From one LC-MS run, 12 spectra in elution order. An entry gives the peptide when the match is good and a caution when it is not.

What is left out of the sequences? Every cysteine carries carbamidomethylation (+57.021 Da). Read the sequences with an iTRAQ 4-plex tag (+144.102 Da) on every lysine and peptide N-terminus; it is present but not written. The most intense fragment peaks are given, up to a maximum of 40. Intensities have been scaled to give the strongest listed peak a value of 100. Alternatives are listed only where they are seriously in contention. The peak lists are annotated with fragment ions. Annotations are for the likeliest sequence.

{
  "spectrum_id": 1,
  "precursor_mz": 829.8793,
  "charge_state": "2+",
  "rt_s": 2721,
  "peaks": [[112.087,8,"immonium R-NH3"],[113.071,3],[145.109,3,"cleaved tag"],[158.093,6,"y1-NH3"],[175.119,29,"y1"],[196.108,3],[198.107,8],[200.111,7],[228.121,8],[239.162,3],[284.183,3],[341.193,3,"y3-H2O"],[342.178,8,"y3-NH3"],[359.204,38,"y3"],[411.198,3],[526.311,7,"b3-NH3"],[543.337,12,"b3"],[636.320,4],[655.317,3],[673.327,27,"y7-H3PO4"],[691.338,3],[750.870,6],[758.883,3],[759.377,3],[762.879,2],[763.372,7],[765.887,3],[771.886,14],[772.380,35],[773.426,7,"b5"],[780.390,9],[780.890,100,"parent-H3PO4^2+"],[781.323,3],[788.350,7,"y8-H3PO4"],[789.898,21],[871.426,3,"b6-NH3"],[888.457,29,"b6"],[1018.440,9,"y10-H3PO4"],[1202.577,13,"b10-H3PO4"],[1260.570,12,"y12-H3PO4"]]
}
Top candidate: RLETEDTSGS[Phospho]PSR
Assignment confidence: fairly confident
Modifications: phosphorylation on S10
Elemental formula: C60[13C]3H108N20[15N]O29P
Precursor neutral mass: 1657.744 Da
Residues the ladder does not order: R1-E3, T4-E5, T7-S10, P11-S12

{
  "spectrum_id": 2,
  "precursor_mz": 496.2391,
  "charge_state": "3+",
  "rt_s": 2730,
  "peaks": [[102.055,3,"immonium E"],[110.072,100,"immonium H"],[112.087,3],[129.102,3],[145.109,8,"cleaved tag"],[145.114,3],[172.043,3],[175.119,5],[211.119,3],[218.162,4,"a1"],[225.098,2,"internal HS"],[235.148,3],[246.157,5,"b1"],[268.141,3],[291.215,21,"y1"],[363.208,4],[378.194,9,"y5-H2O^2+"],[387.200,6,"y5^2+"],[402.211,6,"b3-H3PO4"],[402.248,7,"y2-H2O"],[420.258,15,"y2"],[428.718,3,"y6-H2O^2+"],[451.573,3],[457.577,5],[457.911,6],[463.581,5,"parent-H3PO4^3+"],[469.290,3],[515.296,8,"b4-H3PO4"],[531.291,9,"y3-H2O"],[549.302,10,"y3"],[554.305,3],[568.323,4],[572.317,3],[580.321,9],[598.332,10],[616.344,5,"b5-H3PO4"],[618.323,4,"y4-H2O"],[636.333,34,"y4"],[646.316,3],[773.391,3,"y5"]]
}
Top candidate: TS[Phospho]SLTHSEEK
Assignment confidence: tentative
Lower-ranked matches: TSS[Phospho]LTHSEEK - tentative; TSSLT[Phospho]HSEEK - doubtful
Precursor neutral mass: 1485.695 Da

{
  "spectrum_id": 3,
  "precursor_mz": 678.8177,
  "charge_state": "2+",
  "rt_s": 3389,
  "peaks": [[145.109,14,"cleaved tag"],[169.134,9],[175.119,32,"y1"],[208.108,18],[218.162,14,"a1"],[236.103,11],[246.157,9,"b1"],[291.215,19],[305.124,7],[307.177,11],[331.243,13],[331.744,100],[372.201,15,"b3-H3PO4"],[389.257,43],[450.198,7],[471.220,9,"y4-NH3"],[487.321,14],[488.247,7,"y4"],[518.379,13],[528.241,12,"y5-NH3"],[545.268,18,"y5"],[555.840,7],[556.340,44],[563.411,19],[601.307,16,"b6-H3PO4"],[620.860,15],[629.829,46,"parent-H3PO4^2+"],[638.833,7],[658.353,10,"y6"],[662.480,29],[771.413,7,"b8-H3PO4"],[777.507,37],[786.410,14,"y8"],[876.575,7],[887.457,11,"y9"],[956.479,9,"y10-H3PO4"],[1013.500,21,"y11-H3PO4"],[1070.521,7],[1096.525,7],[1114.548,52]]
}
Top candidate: TGS[Phospho]TGALGPSER
Assignment confidence: confident
Modifications: phosphorylation on S3
Elemental formula: C49[13C]3H90N16[15N]O23P
Precursor neutral mass: 1355.621 Da
Residues the ladder does not order: G2-S3, G5-A6, P9-E11

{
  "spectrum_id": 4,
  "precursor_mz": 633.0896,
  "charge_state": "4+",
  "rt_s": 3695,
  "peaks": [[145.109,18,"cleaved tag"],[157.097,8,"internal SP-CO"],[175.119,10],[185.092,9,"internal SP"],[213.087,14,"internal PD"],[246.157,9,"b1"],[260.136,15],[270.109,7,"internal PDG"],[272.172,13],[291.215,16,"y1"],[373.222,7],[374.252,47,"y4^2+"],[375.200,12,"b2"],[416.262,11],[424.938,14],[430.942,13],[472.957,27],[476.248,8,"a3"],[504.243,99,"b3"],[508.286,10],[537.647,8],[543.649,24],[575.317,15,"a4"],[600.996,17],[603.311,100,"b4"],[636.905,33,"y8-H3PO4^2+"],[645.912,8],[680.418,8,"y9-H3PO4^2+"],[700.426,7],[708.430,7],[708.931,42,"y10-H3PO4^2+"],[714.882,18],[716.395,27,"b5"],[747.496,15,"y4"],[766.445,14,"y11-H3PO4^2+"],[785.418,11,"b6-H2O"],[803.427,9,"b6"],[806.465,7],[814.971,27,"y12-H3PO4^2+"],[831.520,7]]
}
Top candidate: TEEVLSPDGSPSKS[Phospho]PSKK
Assignment confidence: tentative
Lower-ranked matches: TEEVLSPDGS[Phospho]PSKSPSKK - doubtful; TEEVLSPDGSPS[Phospho]KSPSKK - doubtful
Precursor neutral mass: 2528.329 Da

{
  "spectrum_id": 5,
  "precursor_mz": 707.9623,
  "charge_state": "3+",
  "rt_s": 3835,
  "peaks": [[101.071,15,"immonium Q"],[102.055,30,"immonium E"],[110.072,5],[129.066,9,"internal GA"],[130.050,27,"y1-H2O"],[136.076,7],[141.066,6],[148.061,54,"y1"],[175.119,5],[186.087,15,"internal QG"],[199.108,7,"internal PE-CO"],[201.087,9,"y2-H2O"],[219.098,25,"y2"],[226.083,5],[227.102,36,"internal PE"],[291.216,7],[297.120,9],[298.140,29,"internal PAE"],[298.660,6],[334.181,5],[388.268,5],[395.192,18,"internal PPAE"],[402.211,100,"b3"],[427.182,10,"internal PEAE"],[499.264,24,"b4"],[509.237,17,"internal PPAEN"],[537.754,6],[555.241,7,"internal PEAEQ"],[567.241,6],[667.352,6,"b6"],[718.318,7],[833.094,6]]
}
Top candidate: AADPPAENS[Phospho]SAPEAEQGGAE
Assignment confidence: tentative
Lower-ranked matches: AADPPAENSS[Phospho]APEAEQGGAE - tentative
Precursor neutral mass: 2120.865 Da

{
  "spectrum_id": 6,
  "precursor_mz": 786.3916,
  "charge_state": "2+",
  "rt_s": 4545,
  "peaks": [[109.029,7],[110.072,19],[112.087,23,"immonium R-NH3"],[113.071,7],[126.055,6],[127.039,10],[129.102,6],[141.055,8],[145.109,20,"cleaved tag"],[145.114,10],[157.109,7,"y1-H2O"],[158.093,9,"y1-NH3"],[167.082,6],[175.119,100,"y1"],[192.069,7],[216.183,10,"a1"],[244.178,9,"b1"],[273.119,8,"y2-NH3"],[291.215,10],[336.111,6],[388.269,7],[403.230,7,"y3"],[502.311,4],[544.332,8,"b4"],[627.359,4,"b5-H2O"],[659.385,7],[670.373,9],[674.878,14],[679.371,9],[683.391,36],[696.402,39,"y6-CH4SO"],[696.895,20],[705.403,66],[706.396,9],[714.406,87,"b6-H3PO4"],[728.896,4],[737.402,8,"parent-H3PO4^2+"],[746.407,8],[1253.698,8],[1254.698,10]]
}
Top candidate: VSGRTS[Phospho]PLM[Oxidation]LDR
Assignment confidence: leaning
Lower-ranked matches: VSGRT[Phospho]SPLM[Oxidation]LDR - doubtful
Precursor neutral mass: 1570.769 Da

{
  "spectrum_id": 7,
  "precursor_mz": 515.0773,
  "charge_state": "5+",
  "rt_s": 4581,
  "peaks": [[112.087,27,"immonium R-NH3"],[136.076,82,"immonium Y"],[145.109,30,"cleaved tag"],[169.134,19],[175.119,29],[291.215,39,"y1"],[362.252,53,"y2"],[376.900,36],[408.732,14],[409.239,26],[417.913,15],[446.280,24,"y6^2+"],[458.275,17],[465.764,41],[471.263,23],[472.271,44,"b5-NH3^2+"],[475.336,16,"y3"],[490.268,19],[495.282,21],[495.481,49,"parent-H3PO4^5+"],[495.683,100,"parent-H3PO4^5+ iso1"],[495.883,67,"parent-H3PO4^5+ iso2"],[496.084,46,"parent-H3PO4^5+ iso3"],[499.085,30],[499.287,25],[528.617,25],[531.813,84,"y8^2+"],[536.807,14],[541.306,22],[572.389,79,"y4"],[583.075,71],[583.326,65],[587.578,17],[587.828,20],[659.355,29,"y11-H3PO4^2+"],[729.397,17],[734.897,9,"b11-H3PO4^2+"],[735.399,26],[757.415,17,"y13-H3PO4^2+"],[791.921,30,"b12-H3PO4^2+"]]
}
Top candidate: WKSNRPVS[Phospho]ADGNYRPLAK
Assignment confidence: leaning
Lower-ranked matches: WKS[Phospho]NRPVSADGNYRPLAK - doubtful
Precursor neutral mass: 2570.350 Da

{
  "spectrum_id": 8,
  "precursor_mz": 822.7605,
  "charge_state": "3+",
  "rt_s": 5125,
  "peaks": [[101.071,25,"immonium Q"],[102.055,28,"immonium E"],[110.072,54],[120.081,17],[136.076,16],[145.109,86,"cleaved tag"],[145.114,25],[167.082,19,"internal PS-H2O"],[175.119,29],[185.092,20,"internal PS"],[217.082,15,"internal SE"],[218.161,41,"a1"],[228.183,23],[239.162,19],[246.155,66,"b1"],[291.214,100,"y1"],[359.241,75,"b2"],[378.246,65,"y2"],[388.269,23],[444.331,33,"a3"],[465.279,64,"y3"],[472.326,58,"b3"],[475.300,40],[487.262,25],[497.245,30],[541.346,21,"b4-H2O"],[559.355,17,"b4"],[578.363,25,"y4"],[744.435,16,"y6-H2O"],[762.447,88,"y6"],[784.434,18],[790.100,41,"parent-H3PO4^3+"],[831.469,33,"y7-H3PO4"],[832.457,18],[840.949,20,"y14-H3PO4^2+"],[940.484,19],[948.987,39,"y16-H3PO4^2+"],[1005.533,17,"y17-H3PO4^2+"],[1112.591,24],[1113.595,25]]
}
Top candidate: TLLSETSSQSSKS[Phospho]PSLSSK
Assignment confidence: leaning
Lower-ranked matches: TLLSET[Phospho]SSQSSKSPSLSSK - doubtful
Precursor neutral mass: 2465.260 Da

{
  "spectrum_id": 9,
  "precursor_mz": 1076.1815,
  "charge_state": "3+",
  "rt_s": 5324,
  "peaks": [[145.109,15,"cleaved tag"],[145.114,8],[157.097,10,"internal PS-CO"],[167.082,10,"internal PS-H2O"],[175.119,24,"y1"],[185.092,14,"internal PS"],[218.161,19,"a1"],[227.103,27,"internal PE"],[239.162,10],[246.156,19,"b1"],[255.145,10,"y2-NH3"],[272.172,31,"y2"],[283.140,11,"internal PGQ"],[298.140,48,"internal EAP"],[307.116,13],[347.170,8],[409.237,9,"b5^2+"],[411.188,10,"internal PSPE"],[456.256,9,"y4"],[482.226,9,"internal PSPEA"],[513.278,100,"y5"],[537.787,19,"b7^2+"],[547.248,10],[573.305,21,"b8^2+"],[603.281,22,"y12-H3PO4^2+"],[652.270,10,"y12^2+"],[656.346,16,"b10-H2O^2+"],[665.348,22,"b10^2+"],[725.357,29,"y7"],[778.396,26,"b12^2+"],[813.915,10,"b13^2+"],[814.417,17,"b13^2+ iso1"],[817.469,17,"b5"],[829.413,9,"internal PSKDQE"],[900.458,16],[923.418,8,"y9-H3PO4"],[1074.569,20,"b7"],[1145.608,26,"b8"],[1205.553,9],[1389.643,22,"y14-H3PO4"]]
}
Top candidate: TPSKDQEAPSPEALPSPGQES[Phospho]PDGPSPR
Assignment confidence: confident
Modifications: phosphorylation on S21
Elemental formula: C128[13C]6H213N36[15N]2O52P
Precursor neutral mass: 3225.523 Da
Residues the ladder does not order: P2-D5, Q6-E7, P9-S10, P11-E12, L14-S16, P17-S21, P22-D23, P25-S26

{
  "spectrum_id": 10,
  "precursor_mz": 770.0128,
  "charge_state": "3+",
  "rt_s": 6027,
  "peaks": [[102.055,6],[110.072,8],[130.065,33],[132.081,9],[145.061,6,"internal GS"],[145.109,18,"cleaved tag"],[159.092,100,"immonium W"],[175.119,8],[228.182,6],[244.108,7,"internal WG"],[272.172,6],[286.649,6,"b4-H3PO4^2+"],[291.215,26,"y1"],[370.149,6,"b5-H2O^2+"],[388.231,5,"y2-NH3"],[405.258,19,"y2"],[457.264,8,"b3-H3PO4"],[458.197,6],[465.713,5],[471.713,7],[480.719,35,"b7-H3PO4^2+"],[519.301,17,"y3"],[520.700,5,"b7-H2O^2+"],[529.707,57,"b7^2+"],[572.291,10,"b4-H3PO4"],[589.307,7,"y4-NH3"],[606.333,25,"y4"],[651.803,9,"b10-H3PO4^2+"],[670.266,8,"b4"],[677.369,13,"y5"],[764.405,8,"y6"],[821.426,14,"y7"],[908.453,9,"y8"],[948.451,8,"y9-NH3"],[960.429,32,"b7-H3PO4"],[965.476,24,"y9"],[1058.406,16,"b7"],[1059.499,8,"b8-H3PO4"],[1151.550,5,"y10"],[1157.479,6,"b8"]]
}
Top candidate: RS[Phospho]SDSWDVWGSGSASNNK
Assignment confidence: tentative
Lower-ranked matches: RSS[Phospho]DSWDVWGSGSASNNK - tentative
Precursor neutral mass: 2307.017 Da

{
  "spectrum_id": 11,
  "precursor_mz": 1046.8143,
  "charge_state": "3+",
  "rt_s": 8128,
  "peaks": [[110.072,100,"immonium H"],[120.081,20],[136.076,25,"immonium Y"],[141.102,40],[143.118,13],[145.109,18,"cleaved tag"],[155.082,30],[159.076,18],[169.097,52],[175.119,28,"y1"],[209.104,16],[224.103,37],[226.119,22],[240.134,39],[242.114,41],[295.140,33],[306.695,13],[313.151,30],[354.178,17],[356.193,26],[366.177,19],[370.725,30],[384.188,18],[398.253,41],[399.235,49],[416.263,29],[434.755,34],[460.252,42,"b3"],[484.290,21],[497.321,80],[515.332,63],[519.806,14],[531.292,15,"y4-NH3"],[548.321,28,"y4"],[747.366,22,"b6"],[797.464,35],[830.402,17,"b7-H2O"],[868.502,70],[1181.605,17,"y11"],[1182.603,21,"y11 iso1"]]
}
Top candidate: SLDSAETY[Phospho]SQHAQSLDGTMGSSIPLYR
Assignment confidence: doubtful
Lower-ranked matches: SLDSAET[Phospho]YSQHAQSLDGTMGSSIPLYR - doubtful
Precursor neutral mass: 3137.421 Da

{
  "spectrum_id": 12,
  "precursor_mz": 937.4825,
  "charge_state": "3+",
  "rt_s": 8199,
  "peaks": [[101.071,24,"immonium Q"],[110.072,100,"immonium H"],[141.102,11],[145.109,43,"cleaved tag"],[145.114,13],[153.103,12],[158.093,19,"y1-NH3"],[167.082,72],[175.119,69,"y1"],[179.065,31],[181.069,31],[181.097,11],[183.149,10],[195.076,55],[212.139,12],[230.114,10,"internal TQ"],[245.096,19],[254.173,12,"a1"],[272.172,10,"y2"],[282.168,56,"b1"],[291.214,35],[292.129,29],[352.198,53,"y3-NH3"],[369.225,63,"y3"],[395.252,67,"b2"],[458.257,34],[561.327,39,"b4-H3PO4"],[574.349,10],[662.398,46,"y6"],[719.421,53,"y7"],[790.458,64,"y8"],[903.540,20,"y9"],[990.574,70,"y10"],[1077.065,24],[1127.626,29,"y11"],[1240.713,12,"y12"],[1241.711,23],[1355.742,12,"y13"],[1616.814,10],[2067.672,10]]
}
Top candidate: HLPS[Phospho]PPLTQEMDLHSIAGPPVPPR
Assignment confidence: fairly confident
Modifications: phosphorylation on S4
Elemental formula: C120[13C]3H197N33[15N]O37PS
Precursor neutral mass: 2809.426 Da
Residues the ladder does not order: P3-M11, P19-V21

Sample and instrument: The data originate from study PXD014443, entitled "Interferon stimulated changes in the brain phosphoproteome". This one is from Mus musculus. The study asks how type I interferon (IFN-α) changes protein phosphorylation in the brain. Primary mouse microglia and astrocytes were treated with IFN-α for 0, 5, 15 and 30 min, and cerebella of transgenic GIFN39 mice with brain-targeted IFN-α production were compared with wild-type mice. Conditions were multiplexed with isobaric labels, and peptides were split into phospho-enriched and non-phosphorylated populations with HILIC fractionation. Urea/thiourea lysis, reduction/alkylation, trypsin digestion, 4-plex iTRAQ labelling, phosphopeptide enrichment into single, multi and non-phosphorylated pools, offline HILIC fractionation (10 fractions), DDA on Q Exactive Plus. Proteins were digested with trypsin.